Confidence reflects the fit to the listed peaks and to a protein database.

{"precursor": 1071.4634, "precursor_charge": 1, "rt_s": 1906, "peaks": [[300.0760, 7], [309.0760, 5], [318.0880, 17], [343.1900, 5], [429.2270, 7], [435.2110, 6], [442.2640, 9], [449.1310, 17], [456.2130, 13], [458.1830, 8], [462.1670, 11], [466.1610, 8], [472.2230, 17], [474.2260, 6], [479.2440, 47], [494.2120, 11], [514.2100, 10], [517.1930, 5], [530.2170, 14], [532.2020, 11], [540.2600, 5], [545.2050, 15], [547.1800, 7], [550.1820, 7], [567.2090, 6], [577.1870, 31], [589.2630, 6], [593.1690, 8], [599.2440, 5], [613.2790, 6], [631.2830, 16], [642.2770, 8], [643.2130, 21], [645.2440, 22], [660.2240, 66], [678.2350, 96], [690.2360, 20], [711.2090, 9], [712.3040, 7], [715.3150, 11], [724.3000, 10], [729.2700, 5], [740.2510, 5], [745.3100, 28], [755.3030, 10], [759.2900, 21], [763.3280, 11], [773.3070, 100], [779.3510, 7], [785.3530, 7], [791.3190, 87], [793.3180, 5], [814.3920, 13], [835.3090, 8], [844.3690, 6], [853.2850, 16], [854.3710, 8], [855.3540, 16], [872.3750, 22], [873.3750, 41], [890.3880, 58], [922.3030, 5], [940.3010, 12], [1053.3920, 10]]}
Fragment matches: 318.09 [b3], 449.13 [b4], 577.19 [b5], 678.24 [b6], 791.32 [b7], 890.39 [b8], 660.22 [b6-H2O], 773.31 [b7-H2O], 872.38 [b8-H2O], 763.33 [a7], 343.19 [internal QTL], 442.26 [internal QTLV], 462.17 [internal SDMQ]
Peptide matches: {"DSDMQTLVY": 0.99}
Elemental formula: C45H70N10O18S
Precursor mass error: -2.7 ppm
Matched intensity: 47%
Cleavages seen: 6 of 8
Observed mass: 1070.456 Da
Order not fixed by the main ion series: D1-D3

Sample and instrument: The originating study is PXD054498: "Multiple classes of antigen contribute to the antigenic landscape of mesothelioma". This sample is of Homo sapiens origin. Sample conditions: material: pleural effusion cells; clinical group: epithelioid malignant pleural mesothelioma; extract: HLA class I peptides (W6/32 immunoprecipitation). Digestion: none; peptides measured without protease treatment. The instrument used was Bruker Daltonics timsTOF series.